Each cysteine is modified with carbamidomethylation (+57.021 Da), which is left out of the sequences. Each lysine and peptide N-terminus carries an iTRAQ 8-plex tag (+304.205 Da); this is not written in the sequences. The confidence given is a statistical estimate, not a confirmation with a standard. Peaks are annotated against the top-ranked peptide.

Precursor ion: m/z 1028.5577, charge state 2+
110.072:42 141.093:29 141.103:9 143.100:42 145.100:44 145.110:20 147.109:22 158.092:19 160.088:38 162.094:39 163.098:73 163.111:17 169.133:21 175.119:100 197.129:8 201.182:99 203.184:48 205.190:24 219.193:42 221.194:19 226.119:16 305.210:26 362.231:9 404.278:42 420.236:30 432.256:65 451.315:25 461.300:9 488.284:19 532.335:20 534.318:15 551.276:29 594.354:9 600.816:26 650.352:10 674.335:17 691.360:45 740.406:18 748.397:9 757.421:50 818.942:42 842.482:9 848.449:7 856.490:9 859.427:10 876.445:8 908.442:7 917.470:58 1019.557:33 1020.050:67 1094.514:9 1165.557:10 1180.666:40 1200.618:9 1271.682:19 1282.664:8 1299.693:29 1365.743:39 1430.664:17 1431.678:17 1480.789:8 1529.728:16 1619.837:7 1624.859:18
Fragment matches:
y1-NH3	158.09
int VP-CO	169.13
y1	175.12
int VP	197.13
int QP	226.12
tag ion	305.21
b1	420.24
y4	432.26
b8++	600.82
b9++	650.35
b3-NH3	674.34
b3	691.36
b4	748.40
y7	757.42
y15++	818.94
a5	848.45
y8	856.49
b5-NH3	859.43
b5	876.45
precursor-H2O++	1019.56
precursor-NH3++	1020.05
y11	1180.67
b8	1200.62
b9-NH3	1282.66
b9	1299.69
y13	1365.74
y14	1480.79
y15-NH3	1619.84
b12	1624.86
Top candidate: DRDGQPQVVPVEGSLR
Confidence: high
Elemental formula: C80[13C]7H146N27[15N]O29; Monoisotopic mass: 2055.1016 Da; Precursor mass error: -0.4 ppm; Backbone bonds with an ion: 9 of 15; Organism: Homo sapiens; Measured neutral mass: 2055.101 Da

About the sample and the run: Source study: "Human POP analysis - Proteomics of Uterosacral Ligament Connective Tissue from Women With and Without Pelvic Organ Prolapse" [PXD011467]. The sample was obtained from Homo sapiens. Sample details: material: uterosacral ligament connective tissue. Enzymatic digestion was performed using trypsin. Tandem mass spectra were obtained on Q Exactive.